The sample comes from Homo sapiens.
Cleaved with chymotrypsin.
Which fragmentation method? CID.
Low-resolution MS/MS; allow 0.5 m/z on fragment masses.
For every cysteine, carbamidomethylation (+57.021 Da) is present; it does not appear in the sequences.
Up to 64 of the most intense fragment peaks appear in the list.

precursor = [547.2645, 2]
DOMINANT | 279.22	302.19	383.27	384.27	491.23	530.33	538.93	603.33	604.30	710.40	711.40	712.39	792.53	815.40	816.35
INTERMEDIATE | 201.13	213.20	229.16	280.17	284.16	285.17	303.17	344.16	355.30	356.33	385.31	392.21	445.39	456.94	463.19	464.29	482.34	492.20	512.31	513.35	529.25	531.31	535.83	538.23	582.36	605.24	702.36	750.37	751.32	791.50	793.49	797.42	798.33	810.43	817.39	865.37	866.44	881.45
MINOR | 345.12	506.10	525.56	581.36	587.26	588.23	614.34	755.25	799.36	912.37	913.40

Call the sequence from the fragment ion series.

Precursor at m/z 547.2645 and 2+, hence neutral mass 1092.514 Da.

Starting from water plus a proton (19.018), the y series reads from the C-terminus:
y2 279.22: +260.20 = a gap, perhaps E + M, or F + L/I, or L/I + M(+15.99), or P + Y
y3 392.21: +112.99 = L/I
y5 603.33: +211.12 = a gap, perhaps N + P
y6 750.37: +147.04 = F
y7 865.37: +115.00 = D
From the last y ion to the whole peptide (MH+): 228.15 = a gap, perhaps D + L/I, or E + V, or M + P, or N + N

Starting from a proton (1.007), the b series reads from the N-terminus:
b2 229.16: +228.15 = a gap, perhaps D + L/I, or E + V, or M + P, or N + N
b3 344.16: +115.00 = D
b4 491.23: +147.07 = F
b5 588.23: +97.00 = P
b6 702.36: +114.13 = N
b7 815.40: +113.04 = L/I
b8 912.37: +96.97 = P
Difference between MH+ less water and the last b ion: 163.14 = Y

The steps fix <gap 228.15>DFPNLPY, where a mass stands for residues that they leave open. Each L may be isoleucine.

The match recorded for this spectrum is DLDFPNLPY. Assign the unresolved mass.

DL accounts for the 228.15 gap (calc. 228.111).
Calculated mass 1092.513 Da; observed 1092.514 Da.

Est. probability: 99%
Peak labels: 201.13 -> a2, 229.16 -> b2, 279.22 -> y2, 344.16 -> b3, 392.21 -> y3, 463.19 -> a4, 491.23 -> b4, 492.20 -> b4 M+1, 538.23 -> precursor-H2O^2, 588.23 -> b5, 603.33 -> y5, 702.36 -> b6, 750.37 -> y6, 797.42 -> b7-H2O, 798.33 -> b7-NH3, 799.36 -> b7-NH3 M+1, 815.40 -> b7, 865.37 -> y7, 912.37 -> b8